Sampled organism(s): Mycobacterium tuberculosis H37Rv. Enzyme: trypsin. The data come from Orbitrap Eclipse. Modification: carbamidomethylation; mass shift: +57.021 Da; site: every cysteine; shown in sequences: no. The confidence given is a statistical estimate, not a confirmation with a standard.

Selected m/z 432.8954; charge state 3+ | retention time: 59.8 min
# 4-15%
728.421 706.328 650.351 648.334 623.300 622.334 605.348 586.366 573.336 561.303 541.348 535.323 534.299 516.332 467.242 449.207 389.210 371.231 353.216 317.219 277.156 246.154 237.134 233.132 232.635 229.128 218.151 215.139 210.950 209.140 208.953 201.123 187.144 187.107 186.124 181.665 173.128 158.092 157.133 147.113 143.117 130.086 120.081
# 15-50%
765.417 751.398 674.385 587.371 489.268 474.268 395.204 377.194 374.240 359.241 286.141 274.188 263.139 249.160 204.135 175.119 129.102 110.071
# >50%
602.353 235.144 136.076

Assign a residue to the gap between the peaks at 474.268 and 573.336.
The interval measures 99.068 and matches valine (V), residue mass 99.068.

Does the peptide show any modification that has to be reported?
None.

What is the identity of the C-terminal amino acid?
That is arginine (R).

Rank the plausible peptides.
  HVASPMTVDIAR	0.99

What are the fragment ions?
110.071 = immonium H | 158.092 = y1-NH3 | 175.119 = y1 | 209.140 = a2 | 229.128 = y2-NH3 | 237.134 = b2 | 246.154 = y2 | 359.241 = y3 | 377.194 = b4-H2O | 395.204 = b4 | 474.268 = y4 | 573.336 = y5 | 623.300 = b6 | 674.385 = y6 | 706.328 = b7-H2O
Likely interfering peptide: VYADVVAK, 2+, precursor 432.74. Ions: 147.113 = y1 | 218.151 = y2 | 263.139 = b2 | 317.219 = y3 | 449.207 = b4 | 602.353 = y6 | 765.417 = y7